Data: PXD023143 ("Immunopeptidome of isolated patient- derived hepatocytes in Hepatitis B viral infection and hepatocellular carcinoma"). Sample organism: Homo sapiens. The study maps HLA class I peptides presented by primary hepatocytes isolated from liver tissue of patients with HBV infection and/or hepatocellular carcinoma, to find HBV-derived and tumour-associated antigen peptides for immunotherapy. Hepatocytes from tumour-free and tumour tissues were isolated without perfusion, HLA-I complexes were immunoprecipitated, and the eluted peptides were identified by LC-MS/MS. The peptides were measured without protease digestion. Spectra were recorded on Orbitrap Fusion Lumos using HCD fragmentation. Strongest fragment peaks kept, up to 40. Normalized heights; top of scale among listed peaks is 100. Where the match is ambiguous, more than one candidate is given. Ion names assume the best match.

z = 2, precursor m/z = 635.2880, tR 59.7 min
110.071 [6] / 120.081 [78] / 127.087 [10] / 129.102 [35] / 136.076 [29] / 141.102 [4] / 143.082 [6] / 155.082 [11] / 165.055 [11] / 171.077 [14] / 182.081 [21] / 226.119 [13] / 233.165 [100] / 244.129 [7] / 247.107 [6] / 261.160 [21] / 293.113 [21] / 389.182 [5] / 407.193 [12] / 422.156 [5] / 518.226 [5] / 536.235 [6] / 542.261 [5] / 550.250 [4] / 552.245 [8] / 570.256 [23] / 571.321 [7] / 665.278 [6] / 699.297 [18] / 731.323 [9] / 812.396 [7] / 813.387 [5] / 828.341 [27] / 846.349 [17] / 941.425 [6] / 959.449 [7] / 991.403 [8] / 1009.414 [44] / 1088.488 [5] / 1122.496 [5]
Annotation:
  120.081 immonium F
  136.076 immonium Y
  182.081 y1
  233.165 a2
  244.129 int. DK
  261.160 b2
  293.113 y2-H2O
  407.193 b6-NH3++
  422.156 y3-H2O
  536.235 b8-NH3++
  550.250 int. KYEE
  570.256 int. YDKY
  731.323 y5
  812.396 b6-H2O
  813.387 b6-NH3
  828.341 y6-H2O
  846.349 y6
  959.449 b7
  991.403 y7-H2O
  1009.414 y7
  1088.488 b8
  1122.496 y8
Best candidate: FLYDKYEEY (prob. 99%)
Mods: none; Chemical formula: C62H80N10O19; Calculated monoisotopic mass: 1268.5601 Da; Intensity explained: 72%; Cleavages seen: 6 of 8; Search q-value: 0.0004; Precursor neutral mass: 1268.561 Da; Order not shown by the fragments: K5-E7